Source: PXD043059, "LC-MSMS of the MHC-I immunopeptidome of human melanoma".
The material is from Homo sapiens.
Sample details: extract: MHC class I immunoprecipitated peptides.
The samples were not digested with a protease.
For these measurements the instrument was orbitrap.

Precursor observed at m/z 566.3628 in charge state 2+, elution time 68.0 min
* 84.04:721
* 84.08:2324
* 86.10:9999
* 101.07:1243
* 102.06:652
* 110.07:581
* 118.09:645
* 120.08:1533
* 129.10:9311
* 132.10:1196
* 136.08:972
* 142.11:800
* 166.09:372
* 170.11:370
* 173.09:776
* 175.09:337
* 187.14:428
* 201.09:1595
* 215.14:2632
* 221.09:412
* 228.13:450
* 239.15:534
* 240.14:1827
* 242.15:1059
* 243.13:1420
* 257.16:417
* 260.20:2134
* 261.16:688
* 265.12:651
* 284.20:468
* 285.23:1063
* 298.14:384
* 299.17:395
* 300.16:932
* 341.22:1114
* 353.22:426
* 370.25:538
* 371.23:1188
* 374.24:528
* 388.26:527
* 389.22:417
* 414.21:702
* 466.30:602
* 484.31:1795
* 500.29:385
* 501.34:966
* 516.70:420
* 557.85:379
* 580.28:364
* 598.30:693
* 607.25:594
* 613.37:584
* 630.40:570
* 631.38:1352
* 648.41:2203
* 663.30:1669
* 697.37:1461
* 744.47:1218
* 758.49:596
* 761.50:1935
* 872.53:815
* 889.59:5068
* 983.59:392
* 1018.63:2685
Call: LEKLFLQKI [very high, 99%]
Modifications: none
Formula: C55H94N12O13
Backbone bonds with an ion: 8 of 8
Protein match: Bromodomain-containing protein 4 (BRD4, O60885)
Location: 153-161
Taxon: Homo sapiens
Order not fixed by the main ion series: none
Assigned peaks: 132.10 is y1 +I, 260.20 is y2 +K, 388.26 is y3 +Q, 501.34 is y4 +L, 648.41 is y5 +F, 761.50 is y6 +L, 889.59 is y7 +K, 1018.63 is y8 +E, 243.13 is b2 +LE, 371.23 is b3 +K, 484.31 is b4 +L, 631.38 is b5 +F, 744.47 is b6 +L, 872.53 is b7 +Q, 370.25 is y3-H2O, 353.22 is b3-H2O, 466.30 is b4-H2O, 613.37 is b5-H2O, 983.59 is b8-NH3, 215.14 is a2, 557.85 is precursor-NH3^2, 242.15 is internal LQ, 257.16 is internal QK, 261.16 is internal LF, 374.24 is internal LFL, 389.22 is internal FLQ, 84.04 is imm. E-H2O, 84.08 is imm. K-NH3, 86.10 is imm. L/I, 101.07 is imm. Q, 102.06 is imm. E, 120.08 is imm. F